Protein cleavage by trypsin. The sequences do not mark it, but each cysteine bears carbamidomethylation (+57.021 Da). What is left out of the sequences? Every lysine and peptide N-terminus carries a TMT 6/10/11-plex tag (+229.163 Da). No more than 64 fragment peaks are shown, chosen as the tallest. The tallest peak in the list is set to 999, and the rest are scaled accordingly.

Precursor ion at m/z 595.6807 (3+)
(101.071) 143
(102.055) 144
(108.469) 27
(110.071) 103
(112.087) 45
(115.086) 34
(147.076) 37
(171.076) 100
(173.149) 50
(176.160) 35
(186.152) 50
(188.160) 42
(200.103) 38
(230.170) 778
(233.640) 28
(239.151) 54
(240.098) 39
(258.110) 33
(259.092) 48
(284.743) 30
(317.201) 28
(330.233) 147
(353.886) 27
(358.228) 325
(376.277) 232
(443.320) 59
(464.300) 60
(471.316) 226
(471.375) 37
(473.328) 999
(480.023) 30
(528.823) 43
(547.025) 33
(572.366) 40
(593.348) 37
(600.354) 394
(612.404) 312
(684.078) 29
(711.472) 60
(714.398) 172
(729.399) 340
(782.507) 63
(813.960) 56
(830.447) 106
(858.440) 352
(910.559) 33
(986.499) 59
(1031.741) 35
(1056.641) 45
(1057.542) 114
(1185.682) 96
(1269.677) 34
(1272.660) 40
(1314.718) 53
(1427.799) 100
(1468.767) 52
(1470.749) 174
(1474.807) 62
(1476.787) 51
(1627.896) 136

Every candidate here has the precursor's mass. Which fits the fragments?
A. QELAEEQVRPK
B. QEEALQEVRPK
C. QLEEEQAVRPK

C, that is, QLEEEQAVRPK.

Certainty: 99%
Peak labels: imm. Q at 101.071; imm. E at 102.055; imm. R-NH3 at 112.087; internal-QA at 200.103; whole tag at 230.170; internal-EQ-H2O at 240.098; internal-EQ at 258.110; internal-EE at 259.092; a1 at 330.233; b1 at 358.228; y1 at 376.277; a2 at 443.320; y6++ at 464.300; b2 at 471.316; y2 at 473.328; y7++ at 528.823; a3 at 572.366; y8++ at 593.348; b3 at 600.354; y3-NH3 at 612.404; y4-NH3 at 711.472; y10++ at 714.398; b4 at 729.399; y5-NH3 at 782.507; a5 at 830.447; b5 at 858.440; y6-NH3 at 910.559; b6 at 986.499; y7 at 1056.641; b7 at 1057.542; y8 at 1185.682; y9 at 1314.718; y10 at 1427.799